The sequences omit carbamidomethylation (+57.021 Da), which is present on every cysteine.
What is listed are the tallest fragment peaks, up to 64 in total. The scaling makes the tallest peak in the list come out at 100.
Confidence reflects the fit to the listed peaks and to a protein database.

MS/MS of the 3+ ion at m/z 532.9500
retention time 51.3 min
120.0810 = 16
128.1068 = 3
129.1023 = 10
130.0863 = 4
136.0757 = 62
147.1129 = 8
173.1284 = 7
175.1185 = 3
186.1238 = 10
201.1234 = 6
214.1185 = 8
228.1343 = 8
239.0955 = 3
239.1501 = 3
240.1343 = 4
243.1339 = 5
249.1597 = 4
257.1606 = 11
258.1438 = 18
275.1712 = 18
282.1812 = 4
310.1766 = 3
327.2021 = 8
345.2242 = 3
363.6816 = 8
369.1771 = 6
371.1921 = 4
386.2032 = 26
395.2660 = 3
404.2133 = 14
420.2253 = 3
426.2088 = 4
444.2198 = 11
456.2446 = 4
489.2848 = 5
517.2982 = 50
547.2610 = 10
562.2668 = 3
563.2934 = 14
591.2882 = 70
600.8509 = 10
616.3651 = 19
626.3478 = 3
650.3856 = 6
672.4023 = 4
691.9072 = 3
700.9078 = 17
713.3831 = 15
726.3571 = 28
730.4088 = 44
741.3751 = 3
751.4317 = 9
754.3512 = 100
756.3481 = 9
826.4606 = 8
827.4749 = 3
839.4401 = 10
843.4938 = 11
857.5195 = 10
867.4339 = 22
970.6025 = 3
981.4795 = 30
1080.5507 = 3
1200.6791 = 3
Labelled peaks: 120.08 = imm(F) | 129.10 = y1-H2O | 130.09 = y1-NH3 | 136.08 = imm(Y) | 147.11 = y1 | 186.12 = internal NV-CO | 214.12 = internal NV | 228.13 = internal LN | 243.13 = internal LE | 257.16 = y2-H2O | 258.14 = y2-NH3 | 275.17 = y2 | 327.20 = internal LNV | 371.19 = internal LEQ | 386.20 = y3-H2O | 404.21 = y3 | 426.21 = b4-H2O | 444.22 = b4 | 456.24 = internal NVLE | 517.30 = y4 | 563.29 = a5 | 591.29 = b5 | 616.37 = y5 | 713.38 = y6-NH3 | 726.36 = a6 | 730.41 = y6 | 754.35 = b6 | 826.46 = y7-NH3 | 839.44 = a7 | 843.49 = y7 | 867.43 = b7 | 981.48 = b8 | 1080.55 = b9
Call: DRATFYLNVLEQK (confident)
Molecular formula: C72H113N19O22
Mass error: -1.6 ppm
Explained intensity: 80%
Backbone bonds with an ion: 9 of 12
Protein match: Coatomer subunit gamma-1 (COPG1, Q9Y678)
Position in protein: 526-538
Organism: Homo sapiens
Precursor neutral mass: 1595.828 Da

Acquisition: Origin (species): Homo sapiens. Enzyme used for proteolysis: trypsin. Peptide fragmentation: HCD.